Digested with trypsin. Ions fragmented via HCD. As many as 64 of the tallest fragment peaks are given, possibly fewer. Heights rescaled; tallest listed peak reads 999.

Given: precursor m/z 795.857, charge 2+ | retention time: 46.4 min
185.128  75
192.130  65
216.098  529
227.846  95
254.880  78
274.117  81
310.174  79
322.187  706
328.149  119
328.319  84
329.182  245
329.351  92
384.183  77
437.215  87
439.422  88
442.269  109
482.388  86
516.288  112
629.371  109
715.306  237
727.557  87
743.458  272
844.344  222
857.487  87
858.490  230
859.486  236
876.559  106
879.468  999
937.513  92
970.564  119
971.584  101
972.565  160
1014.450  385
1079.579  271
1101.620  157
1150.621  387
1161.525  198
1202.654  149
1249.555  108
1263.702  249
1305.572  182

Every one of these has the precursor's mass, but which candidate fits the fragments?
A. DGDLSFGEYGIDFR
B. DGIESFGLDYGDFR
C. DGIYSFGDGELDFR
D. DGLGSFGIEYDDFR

Select D (DGLGSFGIEYDDFR). b and y ions that find a matching peak: 2 for A, 3 for B, 3 for C and 7 for D.

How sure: very strong
Peak labels: 322.187 y2, 1014.450 y8, 715.306 y5, 844.344 y6, 1161.525 y9, 1305.572 y11, 437.215 y3
Probably mixed in: GFSPTEIDIIGNVAR (2+), giving 516.288 y5, 629.371 y6, 857.487 y8, 970.564 y9